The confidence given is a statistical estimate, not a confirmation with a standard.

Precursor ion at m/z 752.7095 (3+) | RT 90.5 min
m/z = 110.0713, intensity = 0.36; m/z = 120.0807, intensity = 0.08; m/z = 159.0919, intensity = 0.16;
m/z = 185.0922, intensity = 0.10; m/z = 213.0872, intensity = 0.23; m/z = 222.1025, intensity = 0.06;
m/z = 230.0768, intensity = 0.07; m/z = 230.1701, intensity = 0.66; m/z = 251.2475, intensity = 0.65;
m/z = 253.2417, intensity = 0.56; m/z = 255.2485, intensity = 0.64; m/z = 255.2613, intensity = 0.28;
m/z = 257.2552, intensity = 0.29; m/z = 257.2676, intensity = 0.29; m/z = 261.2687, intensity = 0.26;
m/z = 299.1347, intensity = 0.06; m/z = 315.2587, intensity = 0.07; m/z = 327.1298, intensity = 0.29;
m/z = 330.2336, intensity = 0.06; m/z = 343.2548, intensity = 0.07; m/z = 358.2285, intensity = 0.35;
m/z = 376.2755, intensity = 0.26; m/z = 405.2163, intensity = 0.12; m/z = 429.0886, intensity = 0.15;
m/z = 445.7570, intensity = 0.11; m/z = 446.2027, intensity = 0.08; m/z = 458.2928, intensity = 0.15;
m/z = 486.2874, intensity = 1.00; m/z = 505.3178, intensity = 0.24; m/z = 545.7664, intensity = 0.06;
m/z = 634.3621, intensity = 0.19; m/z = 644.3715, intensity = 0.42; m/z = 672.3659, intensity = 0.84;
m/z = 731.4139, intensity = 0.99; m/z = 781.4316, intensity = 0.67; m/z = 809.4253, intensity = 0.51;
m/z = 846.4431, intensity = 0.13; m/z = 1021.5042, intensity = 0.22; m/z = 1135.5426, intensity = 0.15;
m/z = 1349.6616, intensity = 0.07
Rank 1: [+229.1629]-QQWHPDNFQDPEEK[+229.1629] (99%)
Modified residues: a TMT 6/10/11-plex tag on the N-terminus and a TMT 6/10/11-plex tag on K14
Elemental formula: C95[13C]8H148N24[15N]2O31
Backbone bonds with an ion: 11 of 13
Order not fixed by the main ion series: P5-D6, F8-Q9
Identified fragments:
110.0713	imm H
120.0807	imm F
159.0919	imm W
185.0922	int. PD-CO
213.0872	int. PD
230.0768	int. DN
230.1701	tag ion
327.1298	int. PDN
330.2336	a1
358.2285	b1
376.2755	y1
405.2163	b4^2
458.2928	a2
486.2874	b2
505.3178	y2
634.3621	y3
644.3715	a3
672.3659	b3
731.4139	y4
781.4316	a4
809.4253	b4
846.4431	y5
1021.5042	b6
1135.5426	b7

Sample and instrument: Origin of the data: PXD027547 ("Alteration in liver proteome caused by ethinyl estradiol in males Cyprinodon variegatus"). Sample: Cyprinodon variegatus. Sample details: run type: fraction series; material: liver; sex: male; TMT mix: 5 ethinyl estradiol 100 ng/L pools and 5 solvent control (DMSO) pools; time: 7 days exposure. The digesting enzyme was trypsin. MS instrument: LTQ Orbitrap Elite.